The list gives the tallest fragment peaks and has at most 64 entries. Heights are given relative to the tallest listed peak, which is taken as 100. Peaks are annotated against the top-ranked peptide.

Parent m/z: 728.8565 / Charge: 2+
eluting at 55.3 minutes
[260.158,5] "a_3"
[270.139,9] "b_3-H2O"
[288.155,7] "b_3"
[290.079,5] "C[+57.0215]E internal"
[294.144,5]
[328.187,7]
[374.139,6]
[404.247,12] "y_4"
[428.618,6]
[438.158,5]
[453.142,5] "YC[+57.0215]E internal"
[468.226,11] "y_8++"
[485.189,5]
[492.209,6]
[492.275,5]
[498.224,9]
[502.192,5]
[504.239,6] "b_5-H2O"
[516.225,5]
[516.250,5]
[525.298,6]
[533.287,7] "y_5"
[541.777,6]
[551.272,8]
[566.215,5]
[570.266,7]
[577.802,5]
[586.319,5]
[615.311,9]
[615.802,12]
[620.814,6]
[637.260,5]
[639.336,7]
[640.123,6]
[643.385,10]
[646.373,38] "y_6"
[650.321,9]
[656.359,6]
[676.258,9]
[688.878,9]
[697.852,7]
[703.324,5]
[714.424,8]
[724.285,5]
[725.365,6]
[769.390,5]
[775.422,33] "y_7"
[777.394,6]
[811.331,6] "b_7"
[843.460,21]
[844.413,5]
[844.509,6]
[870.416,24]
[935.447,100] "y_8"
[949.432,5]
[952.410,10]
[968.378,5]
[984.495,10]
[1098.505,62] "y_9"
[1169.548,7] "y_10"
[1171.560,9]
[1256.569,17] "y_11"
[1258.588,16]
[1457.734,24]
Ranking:
  SLSAYC[+57.0215]EIESGIK, probability 0.99
Modifications: carbamidomethylation on C6; Chemical formula: C62H101N15O23S; Intensity explained: 47%; Protein: Uncharacterized protein LOC109061071 isoform X1 (LOC109061071, A0A9Q9V2W4); Protein positions: 179-191; Neutral mass: 1455.698 Da; Order not fixed by the main ion series: S1-L2, S10-K13

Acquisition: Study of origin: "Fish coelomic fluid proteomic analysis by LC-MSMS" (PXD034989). Digest: trypsin. The instrument used was timsTOF Pro.